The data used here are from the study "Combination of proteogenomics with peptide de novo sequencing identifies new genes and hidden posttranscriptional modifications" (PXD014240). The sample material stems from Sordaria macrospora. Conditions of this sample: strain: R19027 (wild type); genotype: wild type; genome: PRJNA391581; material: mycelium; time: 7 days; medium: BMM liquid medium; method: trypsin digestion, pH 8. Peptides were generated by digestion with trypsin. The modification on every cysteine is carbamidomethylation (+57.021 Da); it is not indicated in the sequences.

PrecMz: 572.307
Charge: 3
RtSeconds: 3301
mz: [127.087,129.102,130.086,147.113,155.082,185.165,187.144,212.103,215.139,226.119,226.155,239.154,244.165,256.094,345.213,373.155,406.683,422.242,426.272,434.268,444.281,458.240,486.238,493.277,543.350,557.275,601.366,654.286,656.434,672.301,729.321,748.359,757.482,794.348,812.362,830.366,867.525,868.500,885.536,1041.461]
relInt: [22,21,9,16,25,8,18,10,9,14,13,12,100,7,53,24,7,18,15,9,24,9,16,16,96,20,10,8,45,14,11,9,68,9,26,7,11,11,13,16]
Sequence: GPAM(ox)LADGTQTIVVTPK
How sure: high
Alternative assignments: none
Modified residues: oxidation on M4
Chemical formula: C74H127N19O25S
Theoretical neutral mass: 1713.8971 Da
Intensity explained: 90%
Bonds covered: 15 of 16
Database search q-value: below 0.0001
Source protein: 5-oxoprolinase (SMACR_03136, A0A8S8ZXX1)
Taxon: Sordaria macrospora
Residues whose order the peaks leave open: G1-P2
Marked peaks:
mz,ion
147.113,y1
244.165,y2
345.213,y3
444.281,y4
543.350,y5
656.434,y6
757.482,y7
885.536,y8
155.082,b2
226.119,b3
373.155,b4
486.238,b5
557.275,b6
672.301,b7
729.321,b8
830.366,b9
129.102,y1-H2O
130.086,y1-NH3
226.155,y2-H2O
426.272,y4-H2O
867.525,y8-H2O
434.268,y8-H2O 2+
422.242,b5-CH4SO
493.277,b6-CH4SO
654.286,b7-H2O
812.362,b9-H2O
1041.461,b11-H2O
127.087,a2
458.240,a5
187.144,TI-CO internal
215.139,TI internal